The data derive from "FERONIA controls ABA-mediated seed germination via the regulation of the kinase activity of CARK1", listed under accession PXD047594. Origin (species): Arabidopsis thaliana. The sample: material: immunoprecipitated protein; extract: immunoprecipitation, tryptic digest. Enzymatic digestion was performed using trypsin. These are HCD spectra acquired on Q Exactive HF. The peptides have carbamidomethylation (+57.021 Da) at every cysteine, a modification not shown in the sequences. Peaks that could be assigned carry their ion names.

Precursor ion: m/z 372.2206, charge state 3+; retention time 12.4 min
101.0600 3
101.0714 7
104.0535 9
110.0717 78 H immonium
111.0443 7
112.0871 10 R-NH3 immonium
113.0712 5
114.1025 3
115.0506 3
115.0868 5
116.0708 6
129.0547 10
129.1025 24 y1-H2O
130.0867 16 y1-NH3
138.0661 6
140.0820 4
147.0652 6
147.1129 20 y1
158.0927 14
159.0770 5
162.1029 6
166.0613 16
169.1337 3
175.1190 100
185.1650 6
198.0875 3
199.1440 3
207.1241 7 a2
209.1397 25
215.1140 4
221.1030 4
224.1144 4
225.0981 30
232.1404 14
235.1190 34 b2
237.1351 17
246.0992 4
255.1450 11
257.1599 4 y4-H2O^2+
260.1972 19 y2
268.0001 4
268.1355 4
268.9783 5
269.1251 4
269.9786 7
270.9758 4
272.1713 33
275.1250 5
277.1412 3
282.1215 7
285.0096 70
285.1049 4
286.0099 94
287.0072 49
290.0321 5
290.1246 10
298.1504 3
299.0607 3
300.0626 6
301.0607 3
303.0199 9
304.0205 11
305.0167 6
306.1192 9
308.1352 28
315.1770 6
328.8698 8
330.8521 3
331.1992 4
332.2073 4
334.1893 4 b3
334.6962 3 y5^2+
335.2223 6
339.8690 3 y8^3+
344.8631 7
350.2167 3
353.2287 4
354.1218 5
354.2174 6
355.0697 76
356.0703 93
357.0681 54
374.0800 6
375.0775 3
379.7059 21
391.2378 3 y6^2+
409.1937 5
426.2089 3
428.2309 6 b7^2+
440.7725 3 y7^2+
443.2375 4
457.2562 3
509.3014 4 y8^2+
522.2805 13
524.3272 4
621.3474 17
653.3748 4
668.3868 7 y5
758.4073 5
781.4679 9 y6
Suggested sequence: PHVIHRDIK
Probability: 0.75
Observed mass: 1113.640 Da